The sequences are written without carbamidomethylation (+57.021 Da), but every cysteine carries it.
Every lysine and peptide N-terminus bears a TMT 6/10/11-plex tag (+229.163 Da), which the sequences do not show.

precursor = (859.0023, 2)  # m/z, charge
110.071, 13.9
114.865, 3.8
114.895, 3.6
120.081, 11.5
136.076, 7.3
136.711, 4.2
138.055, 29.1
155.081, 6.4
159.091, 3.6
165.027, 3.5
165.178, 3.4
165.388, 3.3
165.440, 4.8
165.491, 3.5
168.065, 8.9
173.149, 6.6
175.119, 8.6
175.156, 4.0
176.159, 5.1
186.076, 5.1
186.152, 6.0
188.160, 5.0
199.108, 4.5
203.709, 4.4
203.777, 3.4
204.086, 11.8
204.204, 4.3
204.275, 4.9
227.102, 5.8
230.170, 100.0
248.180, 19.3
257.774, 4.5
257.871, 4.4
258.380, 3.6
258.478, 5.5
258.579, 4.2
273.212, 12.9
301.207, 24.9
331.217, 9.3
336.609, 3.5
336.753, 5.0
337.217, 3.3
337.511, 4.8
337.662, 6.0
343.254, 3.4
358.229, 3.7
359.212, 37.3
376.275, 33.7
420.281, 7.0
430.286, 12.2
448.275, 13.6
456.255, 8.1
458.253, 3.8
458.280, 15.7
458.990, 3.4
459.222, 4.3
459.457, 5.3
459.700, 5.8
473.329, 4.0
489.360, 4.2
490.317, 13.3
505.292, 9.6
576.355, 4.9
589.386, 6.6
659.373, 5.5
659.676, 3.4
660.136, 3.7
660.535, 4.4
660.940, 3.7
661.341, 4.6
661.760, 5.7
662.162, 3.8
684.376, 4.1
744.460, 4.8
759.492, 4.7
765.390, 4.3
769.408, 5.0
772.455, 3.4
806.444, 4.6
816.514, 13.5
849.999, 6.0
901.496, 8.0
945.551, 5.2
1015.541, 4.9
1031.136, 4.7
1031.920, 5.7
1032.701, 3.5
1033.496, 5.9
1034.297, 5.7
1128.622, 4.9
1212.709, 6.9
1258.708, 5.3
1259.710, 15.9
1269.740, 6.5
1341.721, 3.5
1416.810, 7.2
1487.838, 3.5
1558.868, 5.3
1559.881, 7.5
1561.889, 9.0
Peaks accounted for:
* 376.28 = y1 +K
* 490.32 = y2 +N
* 589.39 = y3 +V
* 759.49 = y5 +GL
* 816.51 = y6 +G
* 945.55 = y7 +E
* 1212.71 = y10 +PGL
* 1269.74 = y11 +G
* 1416.81 = y12 +F
* 301.21 = b1 +A
* 448.28 = b2 +F
* 505.29 = b3 +G
* 659.37 = b5 +PG
* 772.46 = b6 +L
* 901.50 = b7 +E
* 1015.54 = b9 +GG
* 1128.62 = b10 +L
* 273.21 = a1
* 420.28 = a2
* 744.46 = a6
* 850.00 = precursor-H2O(2+)
* 120.08 = immonium F
* 230.17 = cleaved tag
Peptide: AFGPGLEGGLVNK (confidence 99%)
Mods: only the fixed ones | Formula: C73[13C]8H131N17[15N]2O21 | Calculated mass: 1715.9976 Da | Cleavages seen: 11 of 12 | Protein match: Filamin-C (Flnc, Q8VHX6) | Position in protein: 1356-1368 | Organism: Mus musculus | Order not shown by the fragments: P4-G5

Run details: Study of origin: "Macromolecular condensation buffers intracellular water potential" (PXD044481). The sample was sourced from Mus musculus. Sample details: material: primary lung fibroblasts; tmt channels: control, hypoosmotic, hyperosmotic, low temperature, high temperature (duplicates) mixed in one run. Enzyme: trypsin. Peptides were fragmented with HCD and the spectra were recorded on Q Exactive.